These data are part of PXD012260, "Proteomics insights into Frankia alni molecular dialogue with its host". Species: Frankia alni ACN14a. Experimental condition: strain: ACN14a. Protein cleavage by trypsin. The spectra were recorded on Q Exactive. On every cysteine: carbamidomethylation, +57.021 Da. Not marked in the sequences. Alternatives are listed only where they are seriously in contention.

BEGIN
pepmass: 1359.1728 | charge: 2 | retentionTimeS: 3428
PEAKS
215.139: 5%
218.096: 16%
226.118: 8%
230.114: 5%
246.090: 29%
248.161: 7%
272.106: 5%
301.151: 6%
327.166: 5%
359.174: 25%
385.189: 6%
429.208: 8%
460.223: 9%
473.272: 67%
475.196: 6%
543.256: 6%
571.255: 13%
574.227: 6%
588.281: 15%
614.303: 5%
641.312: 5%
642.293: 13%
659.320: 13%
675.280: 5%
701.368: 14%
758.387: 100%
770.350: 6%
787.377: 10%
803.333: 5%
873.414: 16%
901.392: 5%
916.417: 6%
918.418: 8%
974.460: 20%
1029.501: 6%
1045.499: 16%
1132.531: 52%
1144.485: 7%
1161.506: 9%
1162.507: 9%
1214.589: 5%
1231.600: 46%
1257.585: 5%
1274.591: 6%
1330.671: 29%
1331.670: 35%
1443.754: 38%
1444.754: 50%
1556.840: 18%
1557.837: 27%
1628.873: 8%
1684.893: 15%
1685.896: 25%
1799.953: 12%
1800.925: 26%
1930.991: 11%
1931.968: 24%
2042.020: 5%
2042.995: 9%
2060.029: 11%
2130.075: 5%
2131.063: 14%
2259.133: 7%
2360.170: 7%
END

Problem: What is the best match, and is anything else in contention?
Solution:
1. NMITGAAQMDGAILVVSATDGPMPQTK: 0.99

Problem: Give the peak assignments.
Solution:
int. IT 215.139
a2 218.096
int. PQ 226.118
int. QT 230.114
b2 246.090
y2 248.161
int. TGAA 301.151
int. PQT 327.166
b3 359.174
b4 460.223
y4 473.272
b6-NH3 571.255
b6 588.281
b7-H2O 641.312
b7-NH3 642.293
b7 659.320
y6 701.368
y7 758.387
b8-NH3 770.350
b8 787.377
y8 873.414
b9-NH3 901.392
b9 918.418
y9 974.460
y10 1045.499
y11 1132.531
b12-NH3 1144.485
b12 1161.506
b12 M+1 1162.507
y12 1231.600
b13 1274.591
y13 1330.671
y13 M+1 1331.670
y14 1443.754
y14 M+1 1444.754
y15 1556.840
y15 M+1 1557.837
y17 1684.893
y17 M+1 1685.896
y21 2130.075

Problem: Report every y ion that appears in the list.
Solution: y2, y4, y6, y7, y8, y9, y10, y11, y12, y13, y14, y15, y17 and y21.

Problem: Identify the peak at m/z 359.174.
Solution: m/z 359.174 is labelled b3, which refers to the first 3 residues (NMI), charge 1+.

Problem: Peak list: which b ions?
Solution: b2, b3, b4, b6, b7, b8, b9, b12 and b13.

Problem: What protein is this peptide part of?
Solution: Elongation factor Tu (tuf, Q0RRS3), residues 93 to 119.